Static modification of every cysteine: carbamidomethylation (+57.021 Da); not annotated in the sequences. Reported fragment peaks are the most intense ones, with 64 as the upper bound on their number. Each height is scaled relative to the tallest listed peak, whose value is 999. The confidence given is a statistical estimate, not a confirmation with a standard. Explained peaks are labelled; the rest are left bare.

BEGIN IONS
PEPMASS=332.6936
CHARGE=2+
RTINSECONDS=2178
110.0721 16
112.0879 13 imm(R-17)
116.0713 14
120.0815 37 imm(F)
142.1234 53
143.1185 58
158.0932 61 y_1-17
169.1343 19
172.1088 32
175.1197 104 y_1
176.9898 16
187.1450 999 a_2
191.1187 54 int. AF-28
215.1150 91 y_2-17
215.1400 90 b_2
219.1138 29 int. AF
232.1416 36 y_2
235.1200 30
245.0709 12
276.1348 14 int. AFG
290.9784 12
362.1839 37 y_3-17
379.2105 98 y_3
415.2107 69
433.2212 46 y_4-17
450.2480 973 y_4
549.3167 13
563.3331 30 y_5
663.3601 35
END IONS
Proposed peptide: TIAFGR 0.99
PTMs: none | Monoisotopic mass: 663.3704 Da | Precursor error: +3.4 ppm | Protein: Histone acetyltransferase KAT7 (KAT7, O95251) | Protein positions: 339-344 | Organism: Homo sapiens | Neutral mass: 663.373 Da | Order not fixed by the main ion series: none

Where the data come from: Species sampled: Homo sapiens. Digestion of the proteins employed trypsin. MS2 fragmentation method: HCD.